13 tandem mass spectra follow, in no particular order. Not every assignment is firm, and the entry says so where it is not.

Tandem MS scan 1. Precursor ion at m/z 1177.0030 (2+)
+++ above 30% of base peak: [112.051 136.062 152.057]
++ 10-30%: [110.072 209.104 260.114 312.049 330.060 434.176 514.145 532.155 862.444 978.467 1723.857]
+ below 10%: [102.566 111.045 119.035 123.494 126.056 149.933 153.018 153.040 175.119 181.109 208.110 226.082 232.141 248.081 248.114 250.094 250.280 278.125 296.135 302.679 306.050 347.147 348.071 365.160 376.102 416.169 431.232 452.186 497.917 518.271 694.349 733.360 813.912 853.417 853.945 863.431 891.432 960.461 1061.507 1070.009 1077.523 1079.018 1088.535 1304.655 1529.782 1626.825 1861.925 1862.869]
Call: HAS[Phospho]SS[Phospho]PPPQQVVSGTSQSQAGR
How sure: 65%
Could also be: HASS[Phospho]S[Phospho]PPPQQVVSGTSQSQAGR - 30%
The site of the modification is ambiguous.
Measured neutral mass: 2351.991 Da
Ions assigned for the leading candidate: b2 209.10 | y17 1723.86 | b5-H3PO4 532.16 | y17²⁺ 862.44 | H immonium 110.07 | y10 978.47 | b3-H3PO4 278.13 | y16²⁺ 813.91 | y11 1077.52 | y15 1529.78 | y9 891.43 | a2 181.11 | y16 1626.83 | y1 175.12 | y2 232.14 | b4-H3PO4 365.16 | y13 1304.66 | y5 518.27 | y7 733.36 | y10-H2O 960.46 | b3 376.10 | y4 431.23

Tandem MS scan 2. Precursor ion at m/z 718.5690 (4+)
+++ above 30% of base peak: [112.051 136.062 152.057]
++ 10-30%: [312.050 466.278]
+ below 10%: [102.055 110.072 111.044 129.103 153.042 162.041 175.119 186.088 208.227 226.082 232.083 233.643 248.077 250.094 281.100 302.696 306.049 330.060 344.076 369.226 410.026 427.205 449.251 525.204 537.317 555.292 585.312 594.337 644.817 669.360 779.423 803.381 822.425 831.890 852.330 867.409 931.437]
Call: RNSS[Phospho]PTEASGAAGSTETTSGGSSRPGPER
How sure: 65%
Could also be: RNS[Phospho]SPTEASGAAGSTETTSGGSSRPGPER - 15%; RNSSPT[Phospho]EASGAAGSTETTSGGSSRPGPER - 5%
The site of the modification is ambiguous.
Measured neutral mass: 2870.247 Da
Ions assigned for the leading candidate: y17²⁺ 831.89 | y18²⁺ 867.41 | y1 175.12 | y5 555.29 | y13²⁺ 644.82 | b4-H3PO4 427.21 | y20²⁺ 931.44 | b10-H2O²⁺ 525.20 | y16²⁺ 803.38 | E immonium 102.06 | b7 852.33

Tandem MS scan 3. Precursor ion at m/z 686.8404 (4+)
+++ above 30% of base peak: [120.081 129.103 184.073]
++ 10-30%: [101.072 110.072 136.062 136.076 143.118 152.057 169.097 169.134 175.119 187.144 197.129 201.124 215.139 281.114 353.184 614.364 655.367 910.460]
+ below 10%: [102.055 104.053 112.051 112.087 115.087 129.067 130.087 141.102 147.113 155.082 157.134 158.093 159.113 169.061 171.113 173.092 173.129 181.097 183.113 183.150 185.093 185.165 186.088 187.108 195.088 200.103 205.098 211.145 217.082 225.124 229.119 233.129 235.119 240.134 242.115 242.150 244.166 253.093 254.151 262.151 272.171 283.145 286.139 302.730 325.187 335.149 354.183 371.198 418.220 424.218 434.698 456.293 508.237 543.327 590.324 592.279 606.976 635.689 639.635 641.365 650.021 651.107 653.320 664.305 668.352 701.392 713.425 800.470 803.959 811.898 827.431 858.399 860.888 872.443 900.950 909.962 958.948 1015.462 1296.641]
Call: SVHDRDSAFPALPT[Phospho]PTTASVASPLAR
How sure: 70%
Could also be: SVHDRDSAFPALPTPT[Phospho]TASVASPLAR - 10%; SVHDRDSAFPALPTPTT[Phospho]ASVASPLAR - 10%
The site of the modification is ambiguous.
Measured neutral mass: 2743.332 Da
Ions assigned for the leading candidate: F immonium 120.08 | H immonium 110.07 | y1 175.12 | y6 614.36 | b2-H2O 169.10 | y5²⁺ 272.17 | y8 800.47 | b9 1015.46 | y5 543.33 | b2 187.11 | a2 159.11 | R-NH3 immonium 112.09 | y4 456.29 | b11²⁺ 592.28 | b9²⁺ 508.24 | b12 1296.64 | y1-NH3 158.09 | y7 713.43 | b8²⁺ 434.70

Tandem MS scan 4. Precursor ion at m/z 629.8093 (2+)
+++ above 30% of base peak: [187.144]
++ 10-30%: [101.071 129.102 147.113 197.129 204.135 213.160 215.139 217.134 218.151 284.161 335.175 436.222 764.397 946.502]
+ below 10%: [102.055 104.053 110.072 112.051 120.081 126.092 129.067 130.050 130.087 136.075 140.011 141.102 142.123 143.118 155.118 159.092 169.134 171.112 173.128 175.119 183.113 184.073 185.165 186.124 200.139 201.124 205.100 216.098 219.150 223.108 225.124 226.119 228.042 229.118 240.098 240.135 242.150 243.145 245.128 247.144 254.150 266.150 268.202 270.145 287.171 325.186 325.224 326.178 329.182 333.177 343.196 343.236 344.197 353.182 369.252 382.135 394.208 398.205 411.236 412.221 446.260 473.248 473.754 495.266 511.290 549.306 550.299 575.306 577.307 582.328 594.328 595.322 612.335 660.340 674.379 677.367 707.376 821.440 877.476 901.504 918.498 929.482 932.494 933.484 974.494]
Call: TLS[Phospho]LSQLTMGK
How sure: 99%
Calculated monoisotopic mass: 1257.6040 Da
Mass error: +0.0 ppm
Cleavages seen: 9 of 10
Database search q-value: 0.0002
Measured neutral mass: 1257.604 Da
Ions assigned: a2 187.14 | y1-H2O 129.10 | y2 204.14 | b2 215.14 | Q immonium 101.07 | y4 436.22 | b3-H3PO4 284.16 | y3 335.18 | y1 147.11 | y7 764.40 | y9-H3PO4 946.50 | b2-H2O 197.13 | y5 549.31 | y1-NH3 130.09 | y9-H3PO4²⁺ 473.75 | SQ internal 216.10 | y2-H2O 186.12 | LS-H2O internal 183.11 | y8 877.48 | QLT-H2O internal 325.19 | y6 677.37 | y6-NH3 660.34 | b6-H3PO4 612.34 | LS internal 201.12 | LSQ internal 329.18 | LS-CO internal 173.13 | QL internal 242.15 | QLT internal 343.20 | M immonium 104.05 | y5-H2O²⁺ 266.15 | b3 382.14

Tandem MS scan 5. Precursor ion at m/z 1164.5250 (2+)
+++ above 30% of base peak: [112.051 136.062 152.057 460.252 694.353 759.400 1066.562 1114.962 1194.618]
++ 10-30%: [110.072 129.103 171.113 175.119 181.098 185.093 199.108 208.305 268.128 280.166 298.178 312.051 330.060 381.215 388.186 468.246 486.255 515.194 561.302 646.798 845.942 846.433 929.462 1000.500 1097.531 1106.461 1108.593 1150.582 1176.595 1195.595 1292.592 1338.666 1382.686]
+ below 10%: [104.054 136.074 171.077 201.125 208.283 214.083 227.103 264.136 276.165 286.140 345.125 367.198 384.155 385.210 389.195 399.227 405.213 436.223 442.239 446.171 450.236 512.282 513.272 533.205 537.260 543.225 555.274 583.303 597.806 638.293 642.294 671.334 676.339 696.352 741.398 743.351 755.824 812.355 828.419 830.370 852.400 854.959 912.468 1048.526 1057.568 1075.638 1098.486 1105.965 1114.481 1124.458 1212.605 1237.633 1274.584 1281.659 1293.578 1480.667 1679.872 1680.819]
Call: TSSGMSPTVTSPPATS[Phospho]PTTPSTR
How sure: 65%
Could also be: TSSGMSPTVTSPPAT[Phospho]SPTTPSTR - 30%
The site of the modification is ambiguous.
Measured neutral mass: 2327.035 Da
Ions assigned for the leading candidate: y4 460.25 | y7 759.40 | y12-H3PO4 1194.62 | y1 175.12 | SPT-H2O internal 268.13 | y12²⁺ 646.80 | PTV-H2O internal 280.17 | PTVTS internal 486.26 | y14-H3PO4 1382.69 | y12 1292.59 | PTV internal 298.18 | y9-H3PO4 929.46 | y10-H3PO4 1000.50 | y5 561.30 | b6-H2O 533.21 | PTVT internal 399.23 | y10 1098.49 | PPAT internal 367.20 | y4-H2O 442.24 | M immonium 104.05 | b9-H2O 830.37 | y12-H3PO4²⁺ 597.81 | y8-H3PO4 828.42 | y14 1480.67 | y12-H2O 1274.58 | b2-H2O 171.08 | SPT internal 286.14 | b5-H2O 446.17 | SPTV internal 385.21 | y2 276.17 | y17-H3PO4 1679.87

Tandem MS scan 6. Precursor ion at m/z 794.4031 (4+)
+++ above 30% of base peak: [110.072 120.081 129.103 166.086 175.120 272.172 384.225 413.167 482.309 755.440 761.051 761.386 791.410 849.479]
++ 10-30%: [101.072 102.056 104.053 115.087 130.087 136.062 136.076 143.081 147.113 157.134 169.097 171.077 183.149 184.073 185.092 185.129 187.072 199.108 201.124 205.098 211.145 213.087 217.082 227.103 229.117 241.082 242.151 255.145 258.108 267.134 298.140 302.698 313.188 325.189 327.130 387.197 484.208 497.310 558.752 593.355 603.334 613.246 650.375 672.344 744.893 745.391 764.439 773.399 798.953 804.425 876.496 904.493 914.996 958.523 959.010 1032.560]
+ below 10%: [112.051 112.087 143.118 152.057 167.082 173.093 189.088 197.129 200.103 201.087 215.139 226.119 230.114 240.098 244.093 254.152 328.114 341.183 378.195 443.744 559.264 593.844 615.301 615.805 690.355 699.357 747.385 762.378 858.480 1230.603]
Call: RYPSVSTIQESMTSPINPAAARPAS[Phospho]PLPR
How sure: 99%
Calculated monoisotopic mass: 3173.5693 Da
Mass error: +4.4 ppm
Cleavages seen: 10 of 28
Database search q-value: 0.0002
Measured neutral mass: 3173.583 Da
Ions assigned: y15-H3PO4²⁺ 755.44 | y4 482.31 | y1 175.12 | y17-H3PO4²⁺ 849.48 | y2 272.17 | b7 791.41 | E immonium 102.06 | Q immonium 101.07 | b8 904.49 | Y immonium 136.08 | y16-H3PO4²⁺ 798.95 | a8 876.50 | b7-H2O 773.40 | b5 603.33 | M immonium 104.05 | b7-H2O²⁺ 387.20 | y19-H3PO4²⁺ 958.52 | y18-H3PO4²⁺ 915.00 | y15²⁺ 804.43 | y2-NH3 255.15 | y12-H3PO4²⁺ 593.36 | b9 1032.56 | PIN internal 325.19 | y13-H3PO4²⁺ 650.38 | b6-H2O 672.34 | b8-H2O²⁺ 443.74 | b11-H2O²⁺ 615.81 | y14-NH3²⁺ 747.39 | R-NH3 immonium 112.09 | y13²⁺ 699.36 | b11-H2O 1230.60 | b6 690.36

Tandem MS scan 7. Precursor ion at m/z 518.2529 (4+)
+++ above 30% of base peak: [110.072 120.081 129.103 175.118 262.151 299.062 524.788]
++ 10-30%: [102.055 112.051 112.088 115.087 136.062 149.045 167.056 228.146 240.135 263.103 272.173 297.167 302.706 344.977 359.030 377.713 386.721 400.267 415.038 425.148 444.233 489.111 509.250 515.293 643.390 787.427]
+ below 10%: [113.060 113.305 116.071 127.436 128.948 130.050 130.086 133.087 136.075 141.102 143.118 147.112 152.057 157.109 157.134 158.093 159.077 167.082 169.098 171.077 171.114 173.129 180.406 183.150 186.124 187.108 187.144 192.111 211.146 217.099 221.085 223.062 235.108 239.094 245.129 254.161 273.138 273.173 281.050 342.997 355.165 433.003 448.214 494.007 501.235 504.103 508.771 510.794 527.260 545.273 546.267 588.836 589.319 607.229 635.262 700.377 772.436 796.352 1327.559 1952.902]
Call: RAS[Phospho]PDASEKPLRHPADSR
How sure: 99%
Calculated monoisotopic mass: 2068.9804 Da
Mass error: +1.0 ppm
Cleavages seen: 8 of 17
Measured neutral mass: 2068.982 Da
Ions assigned: y2 262.15 | H immonium 110.07 | y9²⁺ 524.79 | y1 175.12 | b3-H3PO4 297.17 | b2 228.15 | b13³⁺ 509.25 | R-NH3 immonium 112.09 | E immonium 102.06 | y5²⁺ 273.14 | y1-H2O 157.11 | y10²⁺ 588.84 | y4 448.21 | b5 607.23 | y5-H2O 527.26 | y2-NH3 245.13 | y5 545.27 | b8-H3PO4 796.35 | y1-NH3 158.09

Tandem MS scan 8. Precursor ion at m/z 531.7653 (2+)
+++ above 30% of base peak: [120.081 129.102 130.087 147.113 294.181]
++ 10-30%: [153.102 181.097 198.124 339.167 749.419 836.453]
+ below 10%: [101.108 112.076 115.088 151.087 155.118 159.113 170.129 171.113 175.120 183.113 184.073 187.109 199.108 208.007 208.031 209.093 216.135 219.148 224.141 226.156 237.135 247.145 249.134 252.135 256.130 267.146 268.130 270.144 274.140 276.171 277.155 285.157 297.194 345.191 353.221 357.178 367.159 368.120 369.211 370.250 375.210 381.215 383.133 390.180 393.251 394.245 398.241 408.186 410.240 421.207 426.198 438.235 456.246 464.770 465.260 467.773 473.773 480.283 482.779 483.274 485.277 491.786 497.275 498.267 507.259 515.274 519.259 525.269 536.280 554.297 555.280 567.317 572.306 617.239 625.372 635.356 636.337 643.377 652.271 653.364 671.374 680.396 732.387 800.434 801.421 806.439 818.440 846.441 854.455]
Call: KSS[Phospho]ISSVFK
How sure: 98%
Calculated monoisotopic mass: 1061.5158 Da
Mass error: +0.2 ppm
Cleavages seen: 7 of 8
Measured neutral mass: 1061.516 Da
Ions assigned: y1-H2O 129.10 | F immonium 120.08 | y1 147.11 | y2 294.18 | y1-NH3 130.09 | y8-H3PO4 836.45 | y7-H3PO4 749.42 | b2-H2O 198.12 | b2 216.14 | y6 680.40 | y5 567.32 | y2-H2O 276.17 | b8-H3PO4 818.44 | a1 101.11 | b2-NH3 199.11 | SSV-H2O internal 256.13 | y4 480.28 | y3 393.25 | b4-H3PO4 398.24 | b7-H3PO4 671.37 | p-H3PO4²⁺ 482.78 | b6-H2O 652.27 | SSV internal 274.14 | b3-H3PO4 285.16 | SSVF internal 421.21 | y2-NH3 277.16 | b6-H3PO4 572.31 | b3 383.13 | VF internal 247.15 | y7-H3PO4²⁺ 375.21 | SV-CO internal 159.11 | SV internal 187.11 | VF-CO internal 219.15 | b5-H3PO4 485.28 | SS[Phospho]I internal 368.12

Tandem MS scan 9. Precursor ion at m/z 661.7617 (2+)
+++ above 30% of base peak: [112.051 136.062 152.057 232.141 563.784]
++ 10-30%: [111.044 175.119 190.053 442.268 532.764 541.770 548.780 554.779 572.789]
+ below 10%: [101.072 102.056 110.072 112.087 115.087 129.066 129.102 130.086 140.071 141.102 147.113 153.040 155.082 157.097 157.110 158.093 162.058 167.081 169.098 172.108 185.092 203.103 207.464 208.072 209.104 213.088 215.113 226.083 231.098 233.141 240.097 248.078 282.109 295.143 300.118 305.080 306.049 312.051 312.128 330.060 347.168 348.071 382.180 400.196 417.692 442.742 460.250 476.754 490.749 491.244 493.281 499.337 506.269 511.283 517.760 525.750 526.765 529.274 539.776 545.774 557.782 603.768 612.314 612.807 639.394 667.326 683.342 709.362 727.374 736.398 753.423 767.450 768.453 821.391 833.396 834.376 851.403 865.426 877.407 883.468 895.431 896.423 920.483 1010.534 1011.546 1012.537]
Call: S[Phospho]SSRPTS[Phospho]IDGR
How sure: 40%
Could also be: SSS[Phospho]RPTS[Phospho]IDGR - 20%; S[Phospho]SSRPT[Phospho]SIDGR - 15%; SS[Phospho]SRPTS[Phospho]IDGR - 5%
The site of the modification is ambiguous.
Measured neutral mass: 1321.509 Da
Ions assigned for the leading candidate: y2 232.14 | y1 175.12 | y7-H3PO4 727.37 | b4-H3PO4 400.20 | y1-NH3 158.09 | R-NH3 immonium 112.09 | y4 460.25 | y2-NH3 215.11 | y3 347.17 | y8-H3PO4 883.47 | y5-H3PO4 529.27 | y9-H2O²⁺ 525.75 | y1-H2O 157.11

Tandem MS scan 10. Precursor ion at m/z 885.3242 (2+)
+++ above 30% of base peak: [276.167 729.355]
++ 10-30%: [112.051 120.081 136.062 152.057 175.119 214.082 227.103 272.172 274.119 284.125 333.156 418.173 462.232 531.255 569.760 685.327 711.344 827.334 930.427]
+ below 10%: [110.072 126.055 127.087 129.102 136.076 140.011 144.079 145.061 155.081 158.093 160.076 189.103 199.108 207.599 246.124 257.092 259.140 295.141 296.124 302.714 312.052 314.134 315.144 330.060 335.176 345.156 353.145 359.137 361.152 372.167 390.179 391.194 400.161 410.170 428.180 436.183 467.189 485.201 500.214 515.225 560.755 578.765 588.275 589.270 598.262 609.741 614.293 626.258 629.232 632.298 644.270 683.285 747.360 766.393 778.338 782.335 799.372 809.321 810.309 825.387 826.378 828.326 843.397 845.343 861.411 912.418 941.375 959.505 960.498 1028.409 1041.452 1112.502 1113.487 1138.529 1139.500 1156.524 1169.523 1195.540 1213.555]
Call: SGS[Phospho]FGPESNPTS[Phospho]ADTR
How sure: 90%
Could also be: S[Phospho]GSFGPESNPTS[Phospho]ADTR - 5%
The site of the modification is ambiguous.
Calculated monoisotopic mass: 1768.6343 Da
Mass error: -0.2 ppm
Cleavages seen: 9 of 15
Measured neutral mass: 1768.634 Da
Ions assigned for the leading candidate: y2 276.17 | y7-H3PO4 729.36 | F immonium 120.08 | PE internal 227.10 | b5-H3PO4 418.17 | y7 827.33 | y1 175.12 | b3-H3PO4 214.08 | y9-H3PO4 930.43 | y5-H3PO4 531.26 | GPE internal 284.13 | y4 462.23 | y8-H3PO4 843.40 | PESN internal 428.18 | GP internal 155.08 | y3 391.19 | y11-H3PO4 1156.52 | PT internal 199.11 | PES internal 314.13 | b7-H3PO4 644.27 | y12-H3PO4 1213.56 | b4-H3PO4 361.15 | PES-H2O internal 296.12 | y11-H3PO4²⁺ 578.77 | b2 145.06 | GP-CO internal 127.09 | y6-H3PO4 632.30 | b9-H3PO4 845.34 | y7-NH3 810.31 | y8 941.38 | y2-NH3 259.14 | y7-H2O 809.32 | b6-H3PO4 515.23 | y5 629.23 | y1-NH3 158.09 | y9 1028.41

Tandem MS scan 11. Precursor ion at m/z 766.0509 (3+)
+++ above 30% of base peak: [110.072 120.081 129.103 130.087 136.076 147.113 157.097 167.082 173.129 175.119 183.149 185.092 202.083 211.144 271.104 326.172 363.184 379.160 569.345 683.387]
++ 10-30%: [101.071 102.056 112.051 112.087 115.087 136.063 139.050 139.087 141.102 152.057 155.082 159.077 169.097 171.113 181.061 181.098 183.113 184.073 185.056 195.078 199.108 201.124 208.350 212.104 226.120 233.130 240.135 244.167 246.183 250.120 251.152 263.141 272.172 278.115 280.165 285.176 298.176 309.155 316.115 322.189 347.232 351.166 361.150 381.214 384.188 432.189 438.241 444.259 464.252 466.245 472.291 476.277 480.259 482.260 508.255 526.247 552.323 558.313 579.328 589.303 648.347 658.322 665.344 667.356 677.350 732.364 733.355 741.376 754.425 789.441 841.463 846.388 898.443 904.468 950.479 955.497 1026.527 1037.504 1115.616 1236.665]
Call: SNS[Phospho]LSQLHLPLANSANPPTVR
How sure: 65%
Could also be: SNSLS[Phospho]QLHLPLANSANPPTVR - 35%
The site of the modification is ambiguous.
Measured neutral mass: 2295.131 Da
Ions assigned for the leading candidate: y5 569.35 | y1 175.12 | H immonium 110.07 | y6 683.39 | b3-H3PO4 271.10 | b2 202.08 | y4 472.29 | PTV internal 298.18 | Q immonium 101.07 | y5²⁺ 285.18 | b2-H2O 184.07 | PTV-H2O internal 280.17 | y12 1236.67 | y7 754.43 | R-NH3 immonium 112.09 | y8 841.46 | y5-NH3 552.32 | b2-NH3 185.06 | y10 1026.53 | SQLH internal 466.25 | NPP internal 309.16 | y9 955.50 | b4-H3PO4 384.19

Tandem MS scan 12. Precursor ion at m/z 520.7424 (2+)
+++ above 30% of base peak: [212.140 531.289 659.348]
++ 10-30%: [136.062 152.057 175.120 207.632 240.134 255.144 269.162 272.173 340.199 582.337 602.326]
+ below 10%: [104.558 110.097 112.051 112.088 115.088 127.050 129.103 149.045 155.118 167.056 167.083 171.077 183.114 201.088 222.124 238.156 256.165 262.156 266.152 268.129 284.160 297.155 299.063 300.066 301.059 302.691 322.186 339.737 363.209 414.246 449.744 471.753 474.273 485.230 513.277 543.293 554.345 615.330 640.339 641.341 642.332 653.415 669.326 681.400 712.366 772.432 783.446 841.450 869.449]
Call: TS[Phospho]LGAGTTPR
How sure: 80%
Could also be: T[Phospho]SLGAGTTPR - 20%
The site of the modification is ambiguous.
Measured neutral mass: 1039.470 Da
Ions assigned for the leading candidate: y7 659.35 | y5 531.29 | y6 602.33 | y2-NH3 255.14 | y1 175.12 | y2 272.17 | b2-H3PO4 171.08 | y5²⁺ 266.15 | y4 474.27 | b3-H3PO4 284.16 | y7-H2O 641.34 | y8 772.43 | y9-H3PO4 841.45 | p-H3PO4²⁺ 471.75 | y7-NH3 642.33 | R-NH3 immonium 112.09 | y5-H2O 513.28

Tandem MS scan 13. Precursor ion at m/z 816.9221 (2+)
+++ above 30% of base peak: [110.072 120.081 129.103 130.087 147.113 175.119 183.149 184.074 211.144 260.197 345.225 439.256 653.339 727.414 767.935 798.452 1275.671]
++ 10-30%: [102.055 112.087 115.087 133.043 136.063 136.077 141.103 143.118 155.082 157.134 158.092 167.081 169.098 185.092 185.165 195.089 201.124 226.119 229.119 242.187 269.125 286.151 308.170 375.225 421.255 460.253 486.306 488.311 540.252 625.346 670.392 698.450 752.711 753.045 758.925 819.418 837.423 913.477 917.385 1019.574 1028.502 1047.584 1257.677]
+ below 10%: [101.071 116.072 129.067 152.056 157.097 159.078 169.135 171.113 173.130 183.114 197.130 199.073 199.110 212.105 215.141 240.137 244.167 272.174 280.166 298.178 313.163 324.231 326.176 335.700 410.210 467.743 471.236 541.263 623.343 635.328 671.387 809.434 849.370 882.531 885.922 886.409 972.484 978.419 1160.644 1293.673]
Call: ERQGS[Phospho]LPSPLLDIK
How sure: 95%
Calculated monoisotopic mass: 1631.8284 Da
Mass error: +0.8 ppm
Cleavages seen: 8 of 13
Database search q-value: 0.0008
Measured neutral mass: 1631.830 Da
Ions assigned: y1 147.11 | y2 260.20 | y1-H2O 129.10 | y1-NH3 130.09 | b12-H3PO4 1275.67 | PLLD internal 439.26 | b6-H3PO4 653.34 | p-H3PO4²⁺ 767.94 | b8-H3PO4 837.42 | y3 375.23 | b5-H3PO4 540.25 | a1 102.06 | y4 488.31 | y6 698.45 | b2-NH3 269.13 | b8-H2O 917.39 | R-NH3 immonium 112.09 | y2-H2O 242.19 | b2 286.15 | Q immonium 101.07 | PSPLLD internal 623.34 | y8 882.53 | LPS-H2O internal 280.17 | b9-H3PO4²⁺ 467.74 | PLL internal 324.23 | LPS internal 298.18 | b4 471.24 | b11-H3PO4 1160.64

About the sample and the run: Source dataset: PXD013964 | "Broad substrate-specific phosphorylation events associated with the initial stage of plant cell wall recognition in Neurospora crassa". The biological material was derived from Neurospora crassa. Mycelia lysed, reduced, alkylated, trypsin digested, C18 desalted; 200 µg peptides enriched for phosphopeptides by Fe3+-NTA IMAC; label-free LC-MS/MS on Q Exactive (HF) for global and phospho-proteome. The enzyme used for digestion was trypsin.